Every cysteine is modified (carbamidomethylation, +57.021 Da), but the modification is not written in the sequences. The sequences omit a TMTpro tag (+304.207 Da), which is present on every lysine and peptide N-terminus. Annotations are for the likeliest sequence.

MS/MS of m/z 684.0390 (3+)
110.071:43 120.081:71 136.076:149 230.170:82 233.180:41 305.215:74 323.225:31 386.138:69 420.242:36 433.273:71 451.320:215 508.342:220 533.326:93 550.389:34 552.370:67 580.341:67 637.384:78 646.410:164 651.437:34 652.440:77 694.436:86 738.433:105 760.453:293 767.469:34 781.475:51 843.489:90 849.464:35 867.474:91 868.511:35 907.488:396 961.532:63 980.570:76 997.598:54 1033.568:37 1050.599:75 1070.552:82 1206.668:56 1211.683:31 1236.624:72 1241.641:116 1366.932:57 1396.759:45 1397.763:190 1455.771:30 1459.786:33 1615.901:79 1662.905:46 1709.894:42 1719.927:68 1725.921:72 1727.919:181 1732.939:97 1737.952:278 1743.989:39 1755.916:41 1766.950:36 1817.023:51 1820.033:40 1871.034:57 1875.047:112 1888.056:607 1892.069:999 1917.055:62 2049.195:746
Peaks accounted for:
- 136.076: immonium Y
- 305.215: whole tag
- 420.242: b1
- 451.320: y1
- 508.342: y2
- 533.326: b2
- 637.384: y3
- 646.410: b3
- 738.433: y4
- 760.453: b4
- 843.489: b5-CH4SO
- 849.464: y5-H2O
- 867.474: y5
- 907.488: b5
- 1070.552: b6
Candidates, best first: {"DLLNM[Oxidation]YIETEGK": "99%"}
Modifications: oxidation on M5; Elemental formula: C78[13C]14H150N16[15N]4O29S; Calculated mass: 2049.0949 Da; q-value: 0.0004; From protein: Heat shock protein 105 kDa (Hsph1, Q66HA8); Protein positions: 610-621

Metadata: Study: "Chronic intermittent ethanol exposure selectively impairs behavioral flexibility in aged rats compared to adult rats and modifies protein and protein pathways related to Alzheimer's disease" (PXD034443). Material from Rattus norvegicus was analysed. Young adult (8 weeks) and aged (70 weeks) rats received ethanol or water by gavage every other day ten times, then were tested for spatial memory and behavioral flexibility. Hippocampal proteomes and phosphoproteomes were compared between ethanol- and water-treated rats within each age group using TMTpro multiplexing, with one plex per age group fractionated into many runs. The sample: material: hippocampus; time: young adult (8 weeks old at start); tmt mix: ethanol gavage and water gavage rats; fraction: 1. Peptides were generated by digestion with trypsin. Instrument used: Q Exactive HF.